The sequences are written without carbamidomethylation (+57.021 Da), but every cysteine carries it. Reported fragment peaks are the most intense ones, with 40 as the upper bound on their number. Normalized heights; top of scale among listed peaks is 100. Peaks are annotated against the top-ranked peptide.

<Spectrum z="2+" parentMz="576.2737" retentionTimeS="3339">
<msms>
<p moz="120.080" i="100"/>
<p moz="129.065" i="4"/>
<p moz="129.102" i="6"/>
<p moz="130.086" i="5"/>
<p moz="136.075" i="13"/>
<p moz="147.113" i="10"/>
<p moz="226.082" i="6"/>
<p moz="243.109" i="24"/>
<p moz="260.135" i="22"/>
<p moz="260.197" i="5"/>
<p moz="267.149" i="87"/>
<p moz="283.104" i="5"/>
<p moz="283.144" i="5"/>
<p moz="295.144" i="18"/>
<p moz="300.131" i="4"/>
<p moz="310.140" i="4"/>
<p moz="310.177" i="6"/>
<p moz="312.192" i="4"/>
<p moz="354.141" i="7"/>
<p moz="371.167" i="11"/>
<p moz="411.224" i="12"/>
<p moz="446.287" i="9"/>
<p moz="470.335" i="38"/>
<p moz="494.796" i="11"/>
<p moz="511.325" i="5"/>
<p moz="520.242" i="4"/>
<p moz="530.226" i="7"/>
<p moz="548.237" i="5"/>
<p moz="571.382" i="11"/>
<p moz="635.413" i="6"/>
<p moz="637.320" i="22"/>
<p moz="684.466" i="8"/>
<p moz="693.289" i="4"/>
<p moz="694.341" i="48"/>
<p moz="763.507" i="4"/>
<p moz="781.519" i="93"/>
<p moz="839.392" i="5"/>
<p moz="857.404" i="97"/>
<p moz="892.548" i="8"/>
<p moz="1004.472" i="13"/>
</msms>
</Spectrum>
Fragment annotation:
y_1	147.113
y_2	310.177
y_3	411.224
y_5	637.320
y_6	694.341
y_7	857.404
y_8	1004.472
b_2	295.144
y_1-H2O	129.102
y_1-NH3	130.086
y_7-H2O	839.392
a_2	267.149
immonium F	120.080
immonium Y	136.075
Rank 1: FFYGPETYK [0.99]
Modifications: none
Mass error: -0.6 ppm
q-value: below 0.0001
Neutral mass: 1150.533 Da
Order taken from the database: P5-E6
Apparently also in the isolation window: AGNQPLTPLLK [z=2] - b_2 129.065, b_3 243.109, y_2 260.197, b_4 371.167, y_4 470.335, y_5 571.382, y_6 684.466, y_7 781.519

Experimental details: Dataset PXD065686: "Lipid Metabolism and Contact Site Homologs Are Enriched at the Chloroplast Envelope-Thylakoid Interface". organism=Lathyrus oleraceus. Recorded for this sample: material: chloroplast membrane fraction; extract: sucrose gradient membrane fraction, in-gel tryptic digest. The protease here was trypsin. Analysis was carried out on Orbitrap Eclipse.